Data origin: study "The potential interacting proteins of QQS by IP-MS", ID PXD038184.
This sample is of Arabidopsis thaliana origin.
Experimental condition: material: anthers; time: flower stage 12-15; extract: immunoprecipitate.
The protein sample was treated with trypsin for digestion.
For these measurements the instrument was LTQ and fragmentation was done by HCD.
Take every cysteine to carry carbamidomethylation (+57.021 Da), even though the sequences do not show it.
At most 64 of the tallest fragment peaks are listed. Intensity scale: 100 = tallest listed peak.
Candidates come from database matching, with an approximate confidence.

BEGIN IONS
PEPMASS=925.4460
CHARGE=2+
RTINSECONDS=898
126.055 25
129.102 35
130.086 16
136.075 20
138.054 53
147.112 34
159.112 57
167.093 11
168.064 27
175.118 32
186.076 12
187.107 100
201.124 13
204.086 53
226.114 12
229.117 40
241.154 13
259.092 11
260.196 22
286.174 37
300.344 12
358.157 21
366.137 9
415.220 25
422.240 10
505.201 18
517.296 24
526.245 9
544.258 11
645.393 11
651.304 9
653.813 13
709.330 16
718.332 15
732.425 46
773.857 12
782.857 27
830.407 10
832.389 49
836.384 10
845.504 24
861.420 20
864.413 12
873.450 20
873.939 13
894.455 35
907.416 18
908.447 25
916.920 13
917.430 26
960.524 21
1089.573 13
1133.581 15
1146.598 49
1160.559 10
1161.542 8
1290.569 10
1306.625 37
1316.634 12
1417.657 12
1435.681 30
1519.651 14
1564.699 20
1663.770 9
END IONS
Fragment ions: 129.102 y1-18, 130.086 y1-17, 147.112 y1, 159.112 a2, 187.107 b2, 201.124 internal IS, 229.117 internal VE, 259.092 internal EE, 260.196 y2, 286.174 b3, 358.157 internal VEE, 415.220 b4, 517.296 y4, 526.245 b5-18, 544.258 b5, 645.393 y5, 653.813 y11^2+, 709.330 y12-18^2+, 718.332 y12^2+, 732.425 y6, 773.857 y13-18^2+, 782.857 y13^2+, 832.389 y14^2+, 845.504 y7, 916.920 parent-17^2+, 917.430 parent-17^2+ 13C, 960.524 y8, 1089.573 y9, 1146.598 y10, 1306.625 y11, 1417.657 y12-18, 1435.681 y12, 1564.699 y13, 1663.770 y14
Call: SVVEECGEDISKEQLK
ID confidence: 0.99
Modifications: only the fixed ones | Chemical formula: C76H128N20O31S | Calculated mass: 1848.8775 Da | Explained intensity: 62% | Bonds covered: 13 of 15 | Neutral mass: 1848.877 Da